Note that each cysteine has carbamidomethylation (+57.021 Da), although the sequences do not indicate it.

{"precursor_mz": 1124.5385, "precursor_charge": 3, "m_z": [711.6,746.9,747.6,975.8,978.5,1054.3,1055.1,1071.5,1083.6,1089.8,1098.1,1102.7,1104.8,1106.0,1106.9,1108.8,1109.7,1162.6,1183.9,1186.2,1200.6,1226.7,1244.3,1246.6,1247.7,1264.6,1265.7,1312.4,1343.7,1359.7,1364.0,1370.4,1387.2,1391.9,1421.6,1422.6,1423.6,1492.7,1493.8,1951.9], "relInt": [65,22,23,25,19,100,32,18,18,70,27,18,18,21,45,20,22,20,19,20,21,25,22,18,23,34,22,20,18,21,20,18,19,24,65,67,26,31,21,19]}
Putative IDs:
#1 YTIIVSATASDAAPLQ(deam)YLAPYSGCAMGEFFR [40%]
Interpreted peaks:
| m/z | ion |
|---|---|
| 711.6 | y12^2 |
| 746.9 | y13^2 |
| 1054.3 | y18^2 |
| 1089.8 | y19^2 |
| 1106.0 | b21^2 |
| 1226.7 | y22^2 |
| 1246.6 | b13-H2O |
| 1264.6 | b13 |
| 1265.7 | b13 13C |
| 1312.4 | y24^2 |
| 1343.7 | b14-H2O |
| 1391.9 | y26^2 |
| 1421.6 | y12 |
| 1422.6 | y12 13C |
| 1492.7 | y13 |
| 1493.8 | y13 13C |

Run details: Source organism: Magallana gigas. Experimental condition: material: gill mitochondria; extract: phosphoprotein-enriched mitochondrial proteins. For digestion, trypsin was used. Fragment m/z values are accurate only to about 0.5.